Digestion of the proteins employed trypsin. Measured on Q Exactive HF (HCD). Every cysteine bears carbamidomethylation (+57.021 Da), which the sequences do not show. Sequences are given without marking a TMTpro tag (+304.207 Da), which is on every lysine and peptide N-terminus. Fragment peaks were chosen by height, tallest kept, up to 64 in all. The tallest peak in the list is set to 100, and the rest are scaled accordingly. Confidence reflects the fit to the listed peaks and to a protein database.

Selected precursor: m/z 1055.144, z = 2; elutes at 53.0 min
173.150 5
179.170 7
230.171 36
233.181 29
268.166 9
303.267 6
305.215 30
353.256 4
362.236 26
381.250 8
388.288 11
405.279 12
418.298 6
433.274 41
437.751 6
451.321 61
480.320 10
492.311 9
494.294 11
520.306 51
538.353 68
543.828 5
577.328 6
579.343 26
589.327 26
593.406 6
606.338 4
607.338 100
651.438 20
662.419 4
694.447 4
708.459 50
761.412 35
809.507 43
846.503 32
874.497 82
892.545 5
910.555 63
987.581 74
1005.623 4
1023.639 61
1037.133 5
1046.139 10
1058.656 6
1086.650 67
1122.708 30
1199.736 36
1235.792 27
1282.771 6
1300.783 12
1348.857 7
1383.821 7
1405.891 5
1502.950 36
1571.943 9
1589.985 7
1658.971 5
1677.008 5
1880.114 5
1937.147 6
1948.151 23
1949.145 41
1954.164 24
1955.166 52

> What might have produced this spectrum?
GASSPGILVLTTGLSK (very strong)

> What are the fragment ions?
b4 at 607.338, b7 at 874.497, b8 at 987.581, y2 at 538.353, b9 at 1086.650, y6 at 910.555, y7 at 1023.639, y1 at 451.321, b3 at 520.306, y4 at 708.459, y5 at 809.507, b2 at 433.274, y12 at 1502.950, b10 at 1199.736, b6 at 761.412, a7 at 846.503, tag ion at 305.215, y8 at 1122.708, y9 at 1235.792, b1 at 362.236, b4-H2O at 589.327, a4 at 579.343, y3 at 651.438, b11 at 1300.783, a2 at 405.279, internal PGILV at 480.320, precursor-H2O 2+ at 1046.139, a3 at 492.311, b14 at 1571.943, internal PGI at 268.166, internal PGIL at 381.250, y13 at 1589.985, b12-H2O at 1383.821, internal PGILVL at 593.406, b11-H2O at 1282.771, a9 at 1058.656, y14 at 1677.008, y11 at 1405.891, b15 at 1658.971, y6-H2O at 892.545, y11-H2O 2+ at 694.447, y7-H2O at 1005.623

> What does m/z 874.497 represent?
The ion at m/z 874.497 is b7, corresponding to the first 7 residues (GASSPGI), charge 1+.